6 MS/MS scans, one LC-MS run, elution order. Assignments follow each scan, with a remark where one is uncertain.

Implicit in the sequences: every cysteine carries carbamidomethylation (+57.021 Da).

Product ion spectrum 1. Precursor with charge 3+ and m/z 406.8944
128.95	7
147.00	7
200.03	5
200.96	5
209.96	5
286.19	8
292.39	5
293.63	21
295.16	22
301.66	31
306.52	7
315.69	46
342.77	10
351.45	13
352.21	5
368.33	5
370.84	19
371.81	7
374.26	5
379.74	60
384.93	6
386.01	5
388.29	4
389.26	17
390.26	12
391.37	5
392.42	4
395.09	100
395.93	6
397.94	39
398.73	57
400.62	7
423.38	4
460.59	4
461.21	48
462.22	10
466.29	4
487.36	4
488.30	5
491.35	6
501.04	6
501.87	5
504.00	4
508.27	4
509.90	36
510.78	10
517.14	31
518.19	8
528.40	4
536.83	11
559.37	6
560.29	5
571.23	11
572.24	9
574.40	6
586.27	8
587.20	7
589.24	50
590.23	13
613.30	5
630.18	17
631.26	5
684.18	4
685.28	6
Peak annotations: 379.74 b7^2+; 589.24 y5; 461.21 y4; 315.69 b6^2+; 509.90 y9^2+; 517.14 b5; 295.16 y5^2+; 370.84 b7-H2O^2+; 630.18 b6; 590.23 y5 isotope; 351.45 y6^2+; 536.83 b10^2+; 571.23 y5-H2O; 342.77 y6-H2O^2+; 462.22 y4 isotope; 518.19 b5 isotope; 147.00 y1; 374.26 y3; 200.03 b2; 631.26 b6 isotope; 388.29 b4
Best hit: AKTSEIQSQVK
Confidence in the match: very strong
Other possibilities: nothing close
Modifications: none | Calculated monoisotopic mass: 1217.6616 Da | Mass error: -0.2 ppm | Share of listed intensity explained: 47% | Protein's organism: Mus musculus

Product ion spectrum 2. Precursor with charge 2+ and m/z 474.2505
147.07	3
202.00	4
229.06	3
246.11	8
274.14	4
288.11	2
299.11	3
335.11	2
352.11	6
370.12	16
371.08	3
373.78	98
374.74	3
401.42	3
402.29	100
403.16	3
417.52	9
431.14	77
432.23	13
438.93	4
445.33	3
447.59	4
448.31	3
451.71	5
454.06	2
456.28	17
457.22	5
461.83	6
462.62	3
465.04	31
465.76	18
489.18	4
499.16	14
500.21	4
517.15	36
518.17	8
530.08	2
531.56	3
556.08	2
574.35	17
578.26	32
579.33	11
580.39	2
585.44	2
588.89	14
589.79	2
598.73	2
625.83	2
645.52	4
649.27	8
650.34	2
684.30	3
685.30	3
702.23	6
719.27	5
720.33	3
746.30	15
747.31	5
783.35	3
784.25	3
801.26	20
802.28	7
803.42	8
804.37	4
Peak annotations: 402.29 y8^2+; 373.78 y7^2+; 431.14 y4; 517.15 b6; 578.26 y5; 465.04 prec-H2O^2+; 801.26 b9; 574.35 b7; 370.12 b5; 746.30 y7; 499.16 b6-H2O; 432.23 y4 isotope; 579.33 y5 isotope; 649.27 y6; 518.17 b6 isotope; 803.42 y8; 246.11 y2; 802.28 b9 isotope; 702.23 b8; 352.11 b5-H2O; 747.31 y7 isotope; 489.18 a6; 202.00 b3; 804.37 y8 isotope; 500.21 b6-H2O isotope; 783.35 b9-H2O; 147.07 y1; 229.06 y2-NH3; 685.30 b8-NH3; 299.11 b4; 371.08 b5 isotope; 684.30 b8-H2O; 650.34 y6 isotope; 556.08 b7-H2O
Best hit: SGGPAFGQVK
Confidence in the match: very strong
Other possibilities: nothing close
Modifications: none | Calculated monoisotopic mass: 946.4872 Da | Mass error: -0.8 ppm | Share of listed intensity explained: 81%

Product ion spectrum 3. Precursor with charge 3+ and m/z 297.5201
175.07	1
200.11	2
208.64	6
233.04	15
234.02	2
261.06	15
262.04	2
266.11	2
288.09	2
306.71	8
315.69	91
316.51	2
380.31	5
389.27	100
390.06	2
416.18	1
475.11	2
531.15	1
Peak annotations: 389.27 y6^2+; 315.69 y5^2+; 233.04 a2; 261.06 b2; 306.71 y5-H2O^2+; 208.64 y3^2+; 380.31 y6-H2O^2+; 288.09 y2; 475.11 b4
Best hit: LFVDKIR
Confidence in the match: very strong
Other possibilities: nothing close
Modifications: none | Calculated monoisotopic mass: 889.5385 Da | Mass error: -0.1 ppm | Share of listed intensity explained: 94%

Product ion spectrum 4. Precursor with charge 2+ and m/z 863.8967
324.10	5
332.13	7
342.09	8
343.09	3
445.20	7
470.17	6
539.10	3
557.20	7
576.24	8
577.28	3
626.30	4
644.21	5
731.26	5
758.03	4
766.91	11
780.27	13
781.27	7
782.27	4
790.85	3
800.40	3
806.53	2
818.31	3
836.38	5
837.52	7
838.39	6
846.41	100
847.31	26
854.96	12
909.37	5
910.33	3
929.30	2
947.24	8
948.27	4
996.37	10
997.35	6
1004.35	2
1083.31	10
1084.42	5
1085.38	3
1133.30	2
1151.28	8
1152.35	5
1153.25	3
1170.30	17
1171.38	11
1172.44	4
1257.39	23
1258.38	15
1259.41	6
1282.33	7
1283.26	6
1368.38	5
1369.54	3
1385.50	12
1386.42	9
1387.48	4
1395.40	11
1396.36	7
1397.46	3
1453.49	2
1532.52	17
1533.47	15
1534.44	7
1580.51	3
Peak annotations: 1257.39 y12; 1170.30 y11; 1532.52 y14; 1533.47 y14 isotope; 1258.38 y12 isotope; 780.27 y7; 854.96 prec-H2O^2+; 1385.50 y13; 1395.40 b13; 1171.38 y11 isotope; 766.91 y14^2+; 1083.31 y10; 996.37 y9; 1386.42 y13 isotope; 947.24 b9; 342.09 b3; 576.24 y5; 1151.28 b11; 557.20 b5; 445.20 y4; 1396.36 b13 isotope; 781.27 y7 isotope; 1282.33 b12; 332.13 y3; 997.35 y9 isotope; 470.17 b4; 1283.26 b12 isotope; 1084.42 y10 isotope; 909.37 y8; 324.10 b3-H2O; 644.21 b6; 1368.38 y13-NH3; 731.26 b7; 948.27 b9 isotope; 626.30 b6-H2O; 1580.51 b15; 1369.54 y13-NH3 isotope; 539.10 b5-H2O; 818.31 b8; 910.33 y8 isotope; 577.28 y5 isotope; 1004.35 b10; 929.30 b9-H2O; 1133.30 b11-H2O
Best hit: GHFQSSSSEGFMLGQK
Confidence in the match: very strong
Other possibilities: nothing close
Modifications: none | Calculated monoisotopic mass: 1725.7781 Da | Mass error: +0.5 ppm | Share of listed intensity explained: 63%

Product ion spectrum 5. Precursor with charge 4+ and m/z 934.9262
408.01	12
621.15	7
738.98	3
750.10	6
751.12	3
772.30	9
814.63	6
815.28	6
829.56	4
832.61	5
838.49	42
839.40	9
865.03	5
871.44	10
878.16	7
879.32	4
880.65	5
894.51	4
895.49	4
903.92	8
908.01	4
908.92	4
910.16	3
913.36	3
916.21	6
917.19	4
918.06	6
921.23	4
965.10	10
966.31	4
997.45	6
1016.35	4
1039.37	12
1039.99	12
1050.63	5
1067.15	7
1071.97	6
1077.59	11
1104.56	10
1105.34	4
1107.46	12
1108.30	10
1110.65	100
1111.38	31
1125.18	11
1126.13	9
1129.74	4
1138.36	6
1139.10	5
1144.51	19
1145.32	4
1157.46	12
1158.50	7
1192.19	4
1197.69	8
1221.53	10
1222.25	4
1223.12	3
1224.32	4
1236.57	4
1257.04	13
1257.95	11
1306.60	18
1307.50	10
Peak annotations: -
Best hit: unidentified

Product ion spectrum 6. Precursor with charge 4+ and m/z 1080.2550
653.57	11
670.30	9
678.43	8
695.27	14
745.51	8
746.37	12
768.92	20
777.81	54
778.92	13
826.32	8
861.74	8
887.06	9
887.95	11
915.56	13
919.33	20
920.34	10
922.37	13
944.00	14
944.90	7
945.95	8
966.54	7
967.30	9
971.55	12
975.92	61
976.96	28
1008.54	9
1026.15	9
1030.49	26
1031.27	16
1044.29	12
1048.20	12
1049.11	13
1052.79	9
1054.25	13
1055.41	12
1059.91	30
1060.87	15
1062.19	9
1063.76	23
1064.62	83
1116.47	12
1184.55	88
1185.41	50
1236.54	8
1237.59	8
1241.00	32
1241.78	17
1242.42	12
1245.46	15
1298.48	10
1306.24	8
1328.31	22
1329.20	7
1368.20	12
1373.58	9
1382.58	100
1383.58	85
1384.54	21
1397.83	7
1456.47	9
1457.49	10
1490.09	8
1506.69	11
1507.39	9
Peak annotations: 1382.58 y25^2+; 1184.55 y21^2+; 975.92 b17^2+; 777.81 b13^2+; 1241.00 y22^2+; 1059.91 b19^2+; 1245.46 b23^2+; 695.27 y6; 915.56 y15^2+; 922.37 y25^3+; 1116.47 b20^2+; 1368.20 b25^2+; 1506.69 y27^2+; 1298.48 y23^2+; 1456.47 y26^2+; 1008.54 y17^2+; 826.32 b7 or b14^2+; 1490.09 b27^2+; 966.54 y8-NH3
Best hit: KAHCLSEVEHDTM[+15.9949]PADLPAIAADFVEDQEVCKNYAEAK
Confidence in the match: strong
Other possibilities: nothing close
Modifications: oxidation on M13 | Calculated monoisotopic mass: 4316.9664 Da | Mass error: +5.7 ppm | Share of listed intensity explained: 41% | Protein's organism: Mus musculus

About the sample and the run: The sample comes from Mus musculus. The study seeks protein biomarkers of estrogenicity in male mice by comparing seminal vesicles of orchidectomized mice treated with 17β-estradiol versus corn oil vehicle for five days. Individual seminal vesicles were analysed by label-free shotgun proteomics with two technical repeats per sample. Experimental condition: strain: CD-1; material: seminal vesicle; health: orchidectomized; treatment: vehicle (corn oil); time: 5 days daily injection, 24 h after last dose. The sample was digested using trypsin. The instrument was LTQ Orbitrap Velos. MS2 resolution: low (0.5 m/z tolerance).